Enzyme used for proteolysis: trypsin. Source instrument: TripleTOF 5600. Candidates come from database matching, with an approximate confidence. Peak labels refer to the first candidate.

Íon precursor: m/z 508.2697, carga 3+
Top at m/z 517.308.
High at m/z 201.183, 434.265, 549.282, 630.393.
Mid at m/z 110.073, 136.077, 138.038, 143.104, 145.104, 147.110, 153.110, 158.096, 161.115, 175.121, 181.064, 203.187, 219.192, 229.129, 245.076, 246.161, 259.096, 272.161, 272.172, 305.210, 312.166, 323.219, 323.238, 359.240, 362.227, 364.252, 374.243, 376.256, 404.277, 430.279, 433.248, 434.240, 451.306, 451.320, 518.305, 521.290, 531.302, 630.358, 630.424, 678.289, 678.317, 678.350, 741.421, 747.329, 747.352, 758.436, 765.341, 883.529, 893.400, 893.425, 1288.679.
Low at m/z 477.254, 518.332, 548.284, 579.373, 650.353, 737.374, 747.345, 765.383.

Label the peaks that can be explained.
175.121 y1+ +R, 246.161 y2+ +A, 359.240 y3+ +I, 430.279 y4+ +A, 517.308 y5+ +S, 630.393 y6+ +L, 549.282 b2+ +(itraq8)-ED, 678.317 b3+ +E, 893.425 b5+ +SQ, 229.129 y2-NH3+, 741.421 y7-NH3+, 747.345 b4-H2O+, 521.290 a2+, 272.161 internal LSA

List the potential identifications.
(itraq8)-EDESQLSAIAR (confident, 99%)

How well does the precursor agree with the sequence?
-4.5 ppm, based on a calculated m/z of 508.2720.

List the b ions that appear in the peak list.
b2, b3 and b5.

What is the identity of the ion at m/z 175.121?
m/z 175.121 = y1+; the last residue (R), charge 1+.

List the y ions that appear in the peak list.
y1, y2, y3, y4, y5 and y6.